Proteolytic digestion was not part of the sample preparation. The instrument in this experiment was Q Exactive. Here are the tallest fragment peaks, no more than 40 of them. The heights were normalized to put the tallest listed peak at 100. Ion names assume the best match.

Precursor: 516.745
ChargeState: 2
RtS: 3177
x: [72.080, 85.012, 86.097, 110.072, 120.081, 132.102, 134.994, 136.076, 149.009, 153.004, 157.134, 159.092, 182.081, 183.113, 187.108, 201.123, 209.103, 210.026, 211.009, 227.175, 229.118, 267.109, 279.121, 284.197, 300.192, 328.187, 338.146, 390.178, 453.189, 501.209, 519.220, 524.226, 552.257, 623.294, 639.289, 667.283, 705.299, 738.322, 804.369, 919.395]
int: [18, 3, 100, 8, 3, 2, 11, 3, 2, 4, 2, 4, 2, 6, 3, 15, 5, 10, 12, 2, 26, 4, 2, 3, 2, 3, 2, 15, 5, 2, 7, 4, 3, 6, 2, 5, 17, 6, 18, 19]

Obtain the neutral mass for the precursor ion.
A neutral mass of 1031.475 Da follows from (m/z − 1.00728) × 2.

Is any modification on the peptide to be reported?
The answer is no.

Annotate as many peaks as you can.
182.081 = y1; 390.178 = y3; 519.220 = y4; 705.299 = y5; 804.369 = y6; 919.395 = y7; 229.118 = b2; 328.187 = b3; 501.209 = y4-H2O; 201.123 = a2; 300.192 = a3; 209.103 = int HA; 267.109 = int EH; 338.146 = int EHA; 453.189 = int WEH; 524.226 = int WEHA; 552.257 = int VWEH; 72.080 = imm. V; 86.097 = imm. L/I; 110.072 = imm. H; 136.076 = imm. Y; 159.092 = imm. W

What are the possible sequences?
IDVWEHAY
Posterior probability: 99%

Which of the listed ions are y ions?
y1, y3, y4, y5, y6 and y7.

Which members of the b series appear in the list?
b2 and b3.